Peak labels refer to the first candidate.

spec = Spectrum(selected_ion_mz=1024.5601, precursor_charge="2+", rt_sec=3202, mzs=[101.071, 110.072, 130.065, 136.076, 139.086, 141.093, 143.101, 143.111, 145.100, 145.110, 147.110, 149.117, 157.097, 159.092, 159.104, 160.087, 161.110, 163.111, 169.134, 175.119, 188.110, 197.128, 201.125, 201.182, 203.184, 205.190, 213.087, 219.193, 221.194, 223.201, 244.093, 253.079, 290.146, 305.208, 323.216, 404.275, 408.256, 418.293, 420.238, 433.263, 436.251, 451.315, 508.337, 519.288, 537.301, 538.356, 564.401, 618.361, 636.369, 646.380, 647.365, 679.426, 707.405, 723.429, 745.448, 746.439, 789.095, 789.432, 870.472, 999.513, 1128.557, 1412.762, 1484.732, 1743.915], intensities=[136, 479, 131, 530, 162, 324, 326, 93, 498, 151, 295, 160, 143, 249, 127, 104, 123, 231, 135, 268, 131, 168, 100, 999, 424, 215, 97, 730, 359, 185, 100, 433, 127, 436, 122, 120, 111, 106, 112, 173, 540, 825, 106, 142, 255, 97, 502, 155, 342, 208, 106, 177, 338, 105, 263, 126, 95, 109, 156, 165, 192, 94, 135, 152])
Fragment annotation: 101.071 = Imm-Q, 136.076 = Imm-Y, 408.256 = a1, 436.251 = b1, 451.315 = y1, 519.288 = b2-H2O, 537.301 = b2, 564.401 = y2, 618.361 = b3-H2O, 636.369 = b3, 679.426 = y3, 707.405 = b4, 870.472 = b5, 999.513 = b6, 1128.557 = b7, 1412.762 = y9, 1484.732 = b10
Sequence: [iTRAQ8plex]-MTVAYEELQDLK[iTRAQ8plex]
Posterior probability: 99%
Mods: an iTRAQ 8-plex tag on the N-terminus and an iTRAQ 8-plex tag on K12
Calculated mass: 2047.1121 Da
Bond coverage: 10 of 11
Protein match: Dynein heavy chain, cytoplasmic (C7M84_025389, A0A3R7PSP3)
Observed mass: 2047.106 Da
Stretches of unproven order: L8-Q9

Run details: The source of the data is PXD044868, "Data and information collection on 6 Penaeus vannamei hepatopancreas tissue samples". Taxon: Penaeus vannamei. Sample conditions: material: hepatopancreas; treatment: white spot syndrome virus infection; time: 12 h post infection. Cleaved with trypsin. The measurements were made on Q Exactive HF.